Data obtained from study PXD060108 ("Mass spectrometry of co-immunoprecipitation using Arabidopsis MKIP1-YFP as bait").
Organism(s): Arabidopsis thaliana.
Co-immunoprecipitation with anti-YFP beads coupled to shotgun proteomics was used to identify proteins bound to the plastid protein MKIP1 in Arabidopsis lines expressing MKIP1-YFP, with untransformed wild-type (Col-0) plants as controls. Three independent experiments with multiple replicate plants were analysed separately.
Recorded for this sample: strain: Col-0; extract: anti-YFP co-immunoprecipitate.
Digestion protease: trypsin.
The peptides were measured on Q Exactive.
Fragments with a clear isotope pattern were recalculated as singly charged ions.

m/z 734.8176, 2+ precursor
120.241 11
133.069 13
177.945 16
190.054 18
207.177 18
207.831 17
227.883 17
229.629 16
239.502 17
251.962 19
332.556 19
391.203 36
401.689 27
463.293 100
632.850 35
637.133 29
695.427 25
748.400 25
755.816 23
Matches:
1. (ac)-M(ox)ESEGETAGKPM(ox)K (90%)
PTMs: acetylation on the N-terminus, oxidation on M1 and oxidation on M12
Bonds covered: 3 of 12
Precursor neutral mass: 1467.621 Da
Matched peaks:
120.241 11 unassigned
133.069 13 unassigned
177.945 16 unassigned
190.054 18 b1
207.177 18 unassigned
207.831 17 unassigned
227.883 17 unassigned
229.629 16 unassigned
239.502 17 unassigned
251.962 19 unassigned
332.556 19 unassigned
391.203 36 y3
401.689 27 unassigned
463.293 100 unassigned
632.850 35 unassigned
637.133 29 unassigned
695.427 25 unassigned
748.400 25 y7
755.816 23 unassigned